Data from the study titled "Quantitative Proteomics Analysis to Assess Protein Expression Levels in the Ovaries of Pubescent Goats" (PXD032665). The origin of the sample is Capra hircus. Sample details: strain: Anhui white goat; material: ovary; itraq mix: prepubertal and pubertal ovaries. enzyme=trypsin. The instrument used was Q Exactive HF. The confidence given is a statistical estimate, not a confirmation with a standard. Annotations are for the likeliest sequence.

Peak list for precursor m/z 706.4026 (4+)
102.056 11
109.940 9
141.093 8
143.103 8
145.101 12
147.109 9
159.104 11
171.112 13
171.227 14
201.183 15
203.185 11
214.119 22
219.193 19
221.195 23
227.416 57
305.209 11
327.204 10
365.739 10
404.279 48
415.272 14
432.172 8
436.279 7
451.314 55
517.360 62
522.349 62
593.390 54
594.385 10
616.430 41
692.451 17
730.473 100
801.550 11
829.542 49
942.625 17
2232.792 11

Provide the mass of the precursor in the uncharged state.
2821.581 Da, which is the difference m/z − 1.00728 multiplied by 4.

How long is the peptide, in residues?
A total of 21 residues.

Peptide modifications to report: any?
Yes, modified as follows: an iTRAQ 8-plex tag on the N-terminus and an iTRAQ 8-plex tag on K21.

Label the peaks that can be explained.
[(102.056, "E immonium"), (171.112, "internal AV"), (214.119, "internal VN"), (305.209, "whole tag"), (404.279, "b1"), (432.172, "internal TSDQ"), (451.314, "y1"), (517.360, "b2"), (522.349, "y2"), (593.390, "y3"), (616.430, "b3"), (692.451, "y4"), (730.473, "b4"), (801.550, "a5"), (829.542, "b5"), (942.625, "b6")]

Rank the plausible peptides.
(itraq8)-VLVNVLTSDQTEDVLEAVAAK(itraq8) [99%]

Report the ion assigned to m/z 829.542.
The peak at m/z 829.542 is assigned to b5, which represents the first 5 residues (VLVNV), charge 1+.

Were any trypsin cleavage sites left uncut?
None were missed.

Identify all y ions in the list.
y1, y2, y3 and y4.